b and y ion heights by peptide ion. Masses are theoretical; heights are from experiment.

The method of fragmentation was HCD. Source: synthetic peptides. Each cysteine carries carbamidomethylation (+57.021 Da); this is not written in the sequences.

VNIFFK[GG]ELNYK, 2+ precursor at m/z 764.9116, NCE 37
147.113 8 y1+
214.119 100 b2+
310.176 15 y2+
327.203 16 b3+
424.219 18 y3+
528.280 3 y7++
537.303 21 y4+
601.814 2 y8++
666.346 21 y5+
908.484 17 y6+
1055.552 21 y7+
1202.620 19 y8+
1315.704 3 y9+

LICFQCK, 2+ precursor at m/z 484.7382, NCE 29
147.113 2 y1+
227.175 14 b2+
307.143 20 y2+
371.654 8 y5++
387.206 3 b3+
428.196 4 y6++
435.202 7 y3+
582.270 20 y4+
742.301 100 y5+
855.385 14 y6+

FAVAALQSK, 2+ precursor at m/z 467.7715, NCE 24
147.113 1 y1+
219.113 93 b2+
234.145 5 y2+
318.181 23 b3+
358.719 18 y7++
362.203 6 y3+
389.218 6 b4+
460.255 3 b5+
475.287 13 y4+
546.325 40 y5+
617.362 96 y6+
716.430 100 y7+
787.467 23 y8+

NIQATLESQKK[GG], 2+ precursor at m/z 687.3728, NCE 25
228.134 52 b2+
261.156 27 y1+
356.193 52 b3+
389.251 23 y2+
427.230 21 b4+
517.309 9 y3+
528.278 17 b5+
573.809 63 y9++
604.341 46 y4+
630.351 35 y10++
641.362 9 b6+
733.384 71 y5+
770.404 15 b7+
846.468 51 y6+
857.436 9 b8+
947.516 89 y7+
1018.553 100 y8+
1146.611 85 y9+

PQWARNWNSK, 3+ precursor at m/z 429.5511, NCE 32
147.113 51 y1+
226.119 72 b2+
234.145 57 y2+
320.172 5 b5++
348.188 17 y3+
377.193 7 b6++
402.709 5 y6++
412.198 10 b3+
438.228 19 y7++
470.233 14 b7++
483.235 4 b4+
527.254 6 b8++
531.267 100 y8++
534.267 9 y4+
570.770 4 b9++
595.297 62 y9++
648.310 7 y5+
753.379 7 b6+
804.411 9 y6+
875.448 27 y7+
1061.528 13 y8+

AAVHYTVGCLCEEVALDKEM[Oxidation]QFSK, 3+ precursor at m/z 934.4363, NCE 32
143.081 10 b2+
147.113 26 y1+
234.145 54 y2+
242.150 9 b3+
255.140 1 y4++
379.209 100 b4+
381.213 36 y3+
400.208 6 b8++
457.226 18 y7++
480.224 14 b9++
509.272 17 y4+
514.740 12 y8++
536.766 11 b10++
542.272 65 b5+
571.282 25 y9++
606.800 20 y10++
616.781 9 b11++
643.320 43 b6+
656.307 30 y5+
681.302 16 b12++
720.856 6 y12++
742.388 40 b7+
745.824 19 b13++
785.350 28 y6+
795.358 7 b14++
799.410 27 b8+
830.877 3 b15++
865.392 8 y14++
913.445 51 y7+
921.934 4 y15++
959.440 55 b9+
1001.950 5 y16++
1028.472 41 y8+
1030.460 28 y17++
1072.524 54 b10+
1079.995 7 y18++
1141.556 44 y9+
1212.593 75 y10+
1232.555 15 b11+
1280.579 6 y21++
1311.661 20 y11+
1361.598 11 b12+
1440.704 9 y12+
1490.640 24 b13+
1569.746 7 y13+
1589.709 6 b14+
1660.746 6 b15+
1729.777 6 y14+
1888.857 4 b17+

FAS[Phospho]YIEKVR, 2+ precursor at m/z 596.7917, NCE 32
175.119 25 y1+
219.113 30 b2+
274.187 18 y2+
322.708 11 y5++
386.111 11 b3+
402.282 35 y3+
404.240 15 y6++
487.739 8 y7++
531.325 100 y4+
644.409 86 y5+
807.472 62 y6+
974.471 11 y7+
1045.508 1 y8+

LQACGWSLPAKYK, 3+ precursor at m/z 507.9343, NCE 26
147.113 4 y1+
242.150 23 b2+
303.684 25 y5++
310.176 4 y2+
313.187 3 b3+
360.226 3 y6++
403.742 2 y7++
438.271 2 y3+
473.218 1 b4+
496.782 2 y8++
509.308 4 y4+
525.293 6 y9++
530.239 2 b5+
605.308 16 y10++
606.361 69 y5+
640.826 100 y11++
688.345 2 b12++
704.856 21 y12++
716.318 2 b6+
719.445 6 y6+
803.350 10 b7+
806.477 15 y7+
992.556 2 y8+
1049.578 7 y9+

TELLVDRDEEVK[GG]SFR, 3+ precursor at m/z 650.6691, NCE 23
231.098 45 b2+
322.187 2 y2+
344.182 20 b3+
375.716 3 y5++
409.219 5 y3+
457.266 7 b4+
504.759 2 y7++
536.269 1 b9++
556.334 2 b5+
600.791 4 b10++
640.323 5 y9++
697.837 20 y10++
747.371 51 y11++
750.426 4 y5+
771.394 4 b12++
803.913 57 y12++
860.455 100 y13++
924.976 5 y14++
942.489 2 b8+
1200.574 3 b10+